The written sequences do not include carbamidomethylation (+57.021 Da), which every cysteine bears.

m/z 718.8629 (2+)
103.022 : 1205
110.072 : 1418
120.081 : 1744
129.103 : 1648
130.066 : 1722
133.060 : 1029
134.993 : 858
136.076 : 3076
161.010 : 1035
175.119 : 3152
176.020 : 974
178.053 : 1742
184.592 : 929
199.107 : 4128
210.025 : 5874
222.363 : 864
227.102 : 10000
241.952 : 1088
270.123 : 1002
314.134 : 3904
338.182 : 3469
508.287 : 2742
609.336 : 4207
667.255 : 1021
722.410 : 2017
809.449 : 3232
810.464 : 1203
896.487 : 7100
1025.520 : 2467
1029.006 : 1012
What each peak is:
136.076	Imm-Y
175.119	y1
199.107	int(PE-CO)
227.102	int(PE)
314.134	int(PES)
338.182	y2
508.287	y4
609.336	y5
722.410	y6
809.449	y7
896.487	y8
1025.520	y9
Top hit: QWPESSITGIYR
Assignment confidence: firm
Molecular formula: C65H97N17O20
Calculated mass: 1435.7096 Da
Precursor error: +1.2 ppm
Share of listed intensity explained: 65%
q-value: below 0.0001
Precursor neutral mass: 1435.711 Da

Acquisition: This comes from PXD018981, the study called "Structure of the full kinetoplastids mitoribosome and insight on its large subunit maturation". Species listed for the study: Leishmania tarentolae and Trypanosoma cruzi cruzi. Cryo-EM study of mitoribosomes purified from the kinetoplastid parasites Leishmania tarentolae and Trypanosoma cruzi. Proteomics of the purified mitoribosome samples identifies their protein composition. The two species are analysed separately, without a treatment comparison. Digestion of the proteins employed trypsin. Analysis was carried out on Q Exactive.